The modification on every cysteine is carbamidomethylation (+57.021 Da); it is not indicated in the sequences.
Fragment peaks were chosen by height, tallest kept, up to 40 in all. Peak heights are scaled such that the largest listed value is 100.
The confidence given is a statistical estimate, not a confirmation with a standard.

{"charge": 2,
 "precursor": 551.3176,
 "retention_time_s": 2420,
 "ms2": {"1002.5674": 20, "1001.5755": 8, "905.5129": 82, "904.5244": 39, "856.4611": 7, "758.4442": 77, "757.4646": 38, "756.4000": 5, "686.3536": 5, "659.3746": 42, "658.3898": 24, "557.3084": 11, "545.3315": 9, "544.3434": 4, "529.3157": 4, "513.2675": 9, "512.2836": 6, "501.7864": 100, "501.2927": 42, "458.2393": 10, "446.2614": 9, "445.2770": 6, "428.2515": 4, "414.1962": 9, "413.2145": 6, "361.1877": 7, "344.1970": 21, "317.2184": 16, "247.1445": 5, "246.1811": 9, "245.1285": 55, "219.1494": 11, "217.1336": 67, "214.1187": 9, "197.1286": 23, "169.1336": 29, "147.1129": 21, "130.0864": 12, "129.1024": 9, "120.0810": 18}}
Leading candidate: VPFVNVQ[Deamidated]AVK (moderate, 65%); VPFVN[Deamidated]VQAVK (very weak, 35%)
The peaks do not settle the modification site.
Source protein: Carboxypeptidase A2 (CPA2, P48052)
Protein positions: 69-78
Protein's organism: Homo sapiens
Peaks accounted for for the first candidate:
immonium F 120.0810
y1-H2O 129.1024
y1-NH3 130.0864
y1 147.1129
a2 169.1336
b2 197.1286
int VN 214.1187
int PF-CO 217.1336
int FV-CO 219.1494
int PF 245.1285
y2 246.1811
int FV 247.1445
y3 317.2184
b3 344.1970
int FVN 361.1877
int NVQ[Deamidated]A 414.1962
y4-H2O 428.2515
y4 446.2614
int PFVN 458.2393
y9^2 501.7864
a5 529.3157
y5 545.3315
b5 557.3084
y6 659.3746
int PFVNVQ[Deamidated] 686.3536
y7 758.4442
b8 856.4611
y8 905.5129
y9 1002.5674

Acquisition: Material from Homo sapiens was analysed. Enzyme: trypsin. Fragmentation type: HCD.